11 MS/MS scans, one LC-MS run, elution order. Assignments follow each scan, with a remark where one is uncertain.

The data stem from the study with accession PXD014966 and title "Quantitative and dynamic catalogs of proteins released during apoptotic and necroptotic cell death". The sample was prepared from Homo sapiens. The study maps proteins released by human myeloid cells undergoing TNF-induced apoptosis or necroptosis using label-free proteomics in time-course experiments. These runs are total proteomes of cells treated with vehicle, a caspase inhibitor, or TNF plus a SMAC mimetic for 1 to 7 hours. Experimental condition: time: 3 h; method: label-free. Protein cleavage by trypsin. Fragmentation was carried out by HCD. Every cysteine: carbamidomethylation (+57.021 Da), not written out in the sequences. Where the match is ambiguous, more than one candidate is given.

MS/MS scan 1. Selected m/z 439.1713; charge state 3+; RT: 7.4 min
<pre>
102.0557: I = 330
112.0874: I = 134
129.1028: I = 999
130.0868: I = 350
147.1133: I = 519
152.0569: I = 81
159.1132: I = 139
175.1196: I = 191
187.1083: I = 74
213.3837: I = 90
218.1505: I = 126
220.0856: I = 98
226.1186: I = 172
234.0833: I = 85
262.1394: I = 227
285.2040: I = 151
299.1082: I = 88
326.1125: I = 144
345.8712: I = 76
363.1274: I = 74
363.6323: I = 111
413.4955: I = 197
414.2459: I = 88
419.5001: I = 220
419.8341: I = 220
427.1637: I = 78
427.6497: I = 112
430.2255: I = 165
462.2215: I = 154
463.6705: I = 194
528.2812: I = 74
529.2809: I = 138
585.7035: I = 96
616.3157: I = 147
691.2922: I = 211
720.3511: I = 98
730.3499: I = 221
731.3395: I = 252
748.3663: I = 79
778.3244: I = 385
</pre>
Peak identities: imm(E) (102.0557), imm(R-17) (112.0874), y1-18 (129.1028), y1-17 (130.0868), y1 (147.1133), b3^2+ (234.0833), y2 (262.1394), b2 (285.2040), b5^2+ (363.1274), b6^2+ (427.6497), y4 (462.2215)
Top candidate: RKEEEEAEDK, carrying an iron(III) ion in place of three protons (+52.911 Da) at an undetermined site
Estimated confidence: fairly confident
Not ruled out: n/a

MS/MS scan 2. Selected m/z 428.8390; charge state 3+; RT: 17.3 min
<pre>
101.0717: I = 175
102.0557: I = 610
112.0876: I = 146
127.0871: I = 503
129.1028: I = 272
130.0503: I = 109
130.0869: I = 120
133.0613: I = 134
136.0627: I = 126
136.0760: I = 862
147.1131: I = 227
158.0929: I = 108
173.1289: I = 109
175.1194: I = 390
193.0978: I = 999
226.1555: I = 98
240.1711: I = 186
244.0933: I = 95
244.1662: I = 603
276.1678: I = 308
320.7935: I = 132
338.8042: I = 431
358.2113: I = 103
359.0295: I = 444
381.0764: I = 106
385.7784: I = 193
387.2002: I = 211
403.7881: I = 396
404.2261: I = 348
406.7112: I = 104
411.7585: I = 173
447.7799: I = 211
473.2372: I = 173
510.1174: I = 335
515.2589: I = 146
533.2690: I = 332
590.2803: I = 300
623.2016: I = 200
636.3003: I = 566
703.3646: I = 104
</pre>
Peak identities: imm(Q) (101.0717), imm(E) (102.0557), imm(R-17) (112.0876), y1-17 (158.0929), y1 (175.1194), y2 (276.1678), y3-17 (387.2002), y3 (404.2261), b4 (510.1174), y4-18 (515.2589), y4 (533.2690), b5 (623.2016)
Top candidate: AQQELEEQTR and an iron(III) ion in place of three protons (+52.911 Da), position not fixed by the fragments
Estimated confidence: fairly confident
Not ruled out: n/a

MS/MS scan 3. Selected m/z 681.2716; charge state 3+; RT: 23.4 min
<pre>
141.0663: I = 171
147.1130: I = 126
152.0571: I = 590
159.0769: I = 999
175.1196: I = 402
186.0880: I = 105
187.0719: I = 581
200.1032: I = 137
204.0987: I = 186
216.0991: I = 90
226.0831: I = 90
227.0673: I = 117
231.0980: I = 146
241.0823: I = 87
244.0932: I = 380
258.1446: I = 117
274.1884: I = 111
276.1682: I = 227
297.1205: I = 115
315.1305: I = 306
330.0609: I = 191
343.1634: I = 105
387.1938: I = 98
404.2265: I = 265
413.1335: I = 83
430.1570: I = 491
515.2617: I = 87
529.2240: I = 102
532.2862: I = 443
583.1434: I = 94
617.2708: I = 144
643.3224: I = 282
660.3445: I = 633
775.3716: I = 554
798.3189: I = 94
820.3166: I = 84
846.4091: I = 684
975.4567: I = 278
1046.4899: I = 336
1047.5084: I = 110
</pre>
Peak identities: none made
Top candidate: not identified

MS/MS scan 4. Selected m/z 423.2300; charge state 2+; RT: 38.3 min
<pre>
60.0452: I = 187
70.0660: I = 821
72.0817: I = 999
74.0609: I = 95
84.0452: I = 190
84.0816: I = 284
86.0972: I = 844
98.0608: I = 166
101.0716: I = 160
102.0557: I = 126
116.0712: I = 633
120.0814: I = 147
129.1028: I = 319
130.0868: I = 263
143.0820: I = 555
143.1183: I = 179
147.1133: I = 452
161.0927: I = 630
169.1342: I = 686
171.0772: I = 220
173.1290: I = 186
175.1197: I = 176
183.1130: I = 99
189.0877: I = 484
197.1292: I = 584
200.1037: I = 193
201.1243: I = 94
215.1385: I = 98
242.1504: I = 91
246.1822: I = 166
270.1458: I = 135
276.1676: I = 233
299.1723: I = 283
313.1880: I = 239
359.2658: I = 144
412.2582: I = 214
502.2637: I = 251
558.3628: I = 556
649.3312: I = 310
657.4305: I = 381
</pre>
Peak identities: imm(P) (70.0660), imm(V) (72.0817), imm(T) (74.0609), imm(E-18) (84.0452), imm(E) (102.0557), imm(F) (120.0814), a2 (169.1342), y1 (175.1197), b2 (197.1292), y2 (276.1676), y4 (502.2637), y5 (649.3312)
Top candidate: PVFPETR
Estimated confidence: fairly confident
Not ruled out: n/a
Residues the ladder does not order: P1-V2, P4-E5

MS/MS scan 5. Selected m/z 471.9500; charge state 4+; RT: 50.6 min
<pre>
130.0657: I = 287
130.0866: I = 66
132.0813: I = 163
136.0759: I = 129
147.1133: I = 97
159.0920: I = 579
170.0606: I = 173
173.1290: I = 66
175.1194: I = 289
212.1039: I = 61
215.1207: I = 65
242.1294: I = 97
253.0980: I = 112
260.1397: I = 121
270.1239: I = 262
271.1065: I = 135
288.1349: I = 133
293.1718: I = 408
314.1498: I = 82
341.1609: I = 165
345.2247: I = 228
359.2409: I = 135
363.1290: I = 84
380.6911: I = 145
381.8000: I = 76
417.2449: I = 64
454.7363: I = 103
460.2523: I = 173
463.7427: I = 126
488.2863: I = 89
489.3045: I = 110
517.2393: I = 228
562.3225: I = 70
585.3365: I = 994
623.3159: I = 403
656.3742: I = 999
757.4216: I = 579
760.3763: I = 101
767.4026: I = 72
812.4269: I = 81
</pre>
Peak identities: imm(Y) (136.0759), y1 (175.1194), y3 (345.2247), y6^2+ (380.6911), y4 (460.2523), y9^2+ (517.2393), y5 (623.3159), y6 (760.3763)
Top candidate: IM(ox)DPNIVGSEHYDVAR, carrying an iron(III) ion in place of three protons (+52.911 Da) at an undetermined site
Estimated confidence: tentative
Not ruled out: n/a

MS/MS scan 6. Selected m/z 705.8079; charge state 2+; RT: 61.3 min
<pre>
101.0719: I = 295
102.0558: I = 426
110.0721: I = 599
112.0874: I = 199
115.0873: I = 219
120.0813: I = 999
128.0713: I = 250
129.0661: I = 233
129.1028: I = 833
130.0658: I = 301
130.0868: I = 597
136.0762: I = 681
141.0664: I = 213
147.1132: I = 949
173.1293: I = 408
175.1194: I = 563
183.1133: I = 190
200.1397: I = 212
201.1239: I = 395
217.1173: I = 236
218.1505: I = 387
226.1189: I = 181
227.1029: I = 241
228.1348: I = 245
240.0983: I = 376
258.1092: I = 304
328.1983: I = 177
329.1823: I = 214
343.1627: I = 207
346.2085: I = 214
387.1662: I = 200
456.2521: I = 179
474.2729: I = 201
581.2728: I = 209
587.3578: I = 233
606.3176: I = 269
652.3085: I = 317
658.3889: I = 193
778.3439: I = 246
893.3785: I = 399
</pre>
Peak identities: imm(Q) (101.0719), y1-18 (129.1028), y1-17 (130.0868), y1 (147.1132), a2 (200.1397), y2-17 (201.1239), y2 (218.1505), b2 (228.1348), y3-18 (328.1983), y3-17 (329.1823), b3 (343.1627), y3 (346.2085), b4 (456.2521), y4 (474.2729), y5 (587.3578), y6 (658.3889)
Top candidate: LNDLEDALQQAK and an iron(III) ion in place of three protons (+52.911 Da), position not fixed by the fragments
Estimated confidence: fairly confident
Not ruled out: n/a

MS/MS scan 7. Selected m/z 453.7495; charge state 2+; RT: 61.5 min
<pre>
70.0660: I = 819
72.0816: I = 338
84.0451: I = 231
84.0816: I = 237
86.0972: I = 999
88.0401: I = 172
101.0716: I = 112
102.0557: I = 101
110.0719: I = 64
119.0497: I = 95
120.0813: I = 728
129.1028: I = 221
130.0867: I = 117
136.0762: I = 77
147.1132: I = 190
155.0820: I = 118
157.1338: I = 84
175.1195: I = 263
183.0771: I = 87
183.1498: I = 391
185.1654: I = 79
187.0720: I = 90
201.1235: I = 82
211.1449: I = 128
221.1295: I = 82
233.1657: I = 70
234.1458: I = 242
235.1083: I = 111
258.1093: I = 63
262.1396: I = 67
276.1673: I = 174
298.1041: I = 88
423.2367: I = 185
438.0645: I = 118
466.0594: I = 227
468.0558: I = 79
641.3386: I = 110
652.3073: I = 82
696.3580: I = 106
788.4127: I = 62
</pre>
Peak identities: imm(P) (70.0660), imm(K-17) (84.0816), imm(L/I) (86.0972), imm(D) (88.0401), imm(F) (120.0813), y1-18 (129.1028), y1-17 (130.0867), y1 (147.1132), a2 (183.1498), LS internal (201.1235), b2 (211.1449), y2 (234.1458), y6 (696.3580)
Top candidate: PLSLFDSK
Estimated confidence: doubtful
Not ruled out: n/a

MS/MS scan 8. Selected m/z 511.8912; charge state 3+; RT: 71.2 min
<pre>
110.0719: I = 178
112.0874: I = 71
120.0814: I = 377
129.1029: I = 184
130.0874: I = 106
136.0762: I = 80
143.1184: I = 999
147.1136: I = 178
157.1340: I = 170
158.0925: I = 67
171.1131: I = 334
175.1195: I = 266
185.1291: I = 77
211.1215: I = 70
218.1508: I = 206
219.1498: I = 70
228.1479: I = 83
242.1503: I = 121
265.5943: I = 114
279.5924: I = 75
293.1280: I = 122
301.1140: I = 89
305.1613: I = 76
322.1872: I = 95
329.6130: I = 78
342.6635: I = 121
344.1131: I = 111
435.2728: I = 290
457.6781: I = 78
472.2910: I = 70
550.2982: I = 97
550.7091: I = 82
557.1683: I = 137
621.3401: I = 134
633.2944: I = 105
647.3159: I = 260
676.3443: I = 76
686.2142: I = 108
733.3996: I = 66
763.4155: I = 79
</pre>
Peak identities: imm(R-17) (112.0874), imm(F) (120.0814), y1-17 (158.0925), y1 (175.1195), b2-17 (211.1215), b2 (228.1479), NAD internal (301.1140), y2-17 (305.1613), y2 (322.1872), y3 (435.2728), y4 (550.2982), b4 (557.1683), y5 (621.3401), b5 (686.2142)
Top candidate: ARFEELNADLFR with an iron(III) ion in place of three protons (+52.911 Da) (unlocalised)
Estimated confidence: fairly confident
Not ruled out: n/a

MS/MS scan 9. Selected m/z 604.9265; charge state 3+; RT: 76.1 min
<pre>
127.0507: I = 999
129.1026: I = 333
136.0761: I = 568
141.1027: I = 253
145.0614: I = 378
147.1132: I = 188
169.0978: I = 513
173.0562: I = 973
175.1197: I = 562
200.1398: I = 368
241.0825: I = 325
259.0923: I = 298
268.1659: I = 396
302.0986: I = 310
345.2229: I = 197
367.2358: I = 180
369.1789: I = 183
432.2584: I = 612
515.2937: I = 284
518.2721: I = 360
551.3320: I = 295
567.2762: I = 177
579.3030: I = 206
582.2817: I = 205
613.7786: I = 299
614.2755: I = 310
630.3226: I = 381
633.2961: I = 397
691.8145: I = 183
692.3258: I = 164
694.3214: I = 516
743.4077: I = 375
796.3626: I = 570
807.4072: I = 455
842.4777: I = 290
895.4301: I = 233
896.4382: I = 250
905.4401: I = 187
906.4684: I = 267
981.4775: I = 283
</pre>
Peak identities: none made
Top candidate: no confident match

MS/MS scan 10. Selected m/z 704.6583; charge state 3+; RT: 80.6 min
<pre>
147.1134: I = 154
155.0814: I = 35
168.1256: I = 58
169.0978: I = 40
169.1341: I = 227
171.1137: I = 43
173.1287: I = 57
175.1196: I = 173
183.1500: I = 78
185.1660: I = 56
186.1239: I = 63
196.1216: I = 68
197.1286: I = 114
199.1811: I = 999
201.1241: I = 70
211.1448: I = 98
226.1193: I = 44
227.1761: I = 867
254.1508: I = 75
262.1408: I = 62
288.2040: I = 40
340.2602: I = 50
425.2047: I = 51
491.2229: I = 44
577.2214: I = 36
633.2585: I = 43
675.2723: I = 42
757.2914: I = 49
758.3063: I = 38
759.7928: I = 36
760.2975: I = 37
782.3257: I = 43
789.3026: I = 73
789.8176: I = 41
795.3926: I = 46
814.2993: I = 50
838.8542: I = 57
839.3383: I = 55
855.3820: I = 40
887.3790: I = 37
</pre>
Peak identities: y1 (147.1134), GP internal (155.0814), PA internal (169.0978), PV-28 internal (169.1341), LP-28 internal (183.1500), PV internal (197.1286), a2 (199.1811), LP internal (211.1448), GPA internal (226.1193), b2 (227.1761), PVG internal (254.1508), y2 (262.1408), b3 (340.2602), y3 (425.2047), y13^2+ (760.2975)
Top candidate: LILPVGPAGGNQM(ox)LEQYDK + an iron(III) ion in place of three protons (+52.911 Da) (site open)
Estimated confidence: tentative
Not ruled out: n/a

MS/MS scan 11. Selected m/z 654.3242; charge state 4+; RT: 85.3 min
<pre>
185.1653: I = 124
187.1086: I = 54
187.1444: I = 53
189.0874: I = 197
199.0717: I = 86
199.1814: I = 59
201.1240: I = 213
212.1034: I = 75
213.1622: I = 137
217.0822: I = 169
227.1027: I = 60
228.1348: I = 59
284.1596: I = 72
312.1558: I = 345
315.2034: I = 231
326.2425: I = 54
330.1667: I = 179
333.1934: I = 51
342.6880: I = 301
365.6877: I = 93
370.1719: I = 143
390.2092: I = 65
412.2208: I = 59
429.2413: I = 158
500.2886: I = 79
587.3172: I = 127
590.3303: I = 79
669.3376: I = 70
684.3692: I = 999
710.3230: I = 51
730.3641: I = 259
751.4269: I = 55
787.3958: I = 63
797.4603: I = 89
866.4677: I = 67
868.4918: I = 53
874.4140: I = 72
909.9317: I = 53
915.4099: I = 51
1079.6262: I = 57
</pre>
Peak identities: IV-28 internal (185.1653), a2 (189.0874), b2-18 (199.0717), y2-17 (201.1240), NP internal (212.1034), IV internal (213.1622), b2 (217.0822), PE internal (227.1027), LN internal (228.1348), b3-18 (312.1558), y3 (315.2034), IVL internal (326.2425), b3 (330.1667), y7^2+ (342.6880), PSAN internal (370.1719), y4-17 (412.2208), y5 (500.2886), y6 (587.3172), y7 (684.3692), y8 (797.4603), y9 (868.4918)
Top candidate: DTIVLLCKPEPELNAAIPSANPAK with an iron(III) ion in place of three protons (+52.911 Da); the site is not settled
Estimated confidence: tentative
Not ruled out: n/a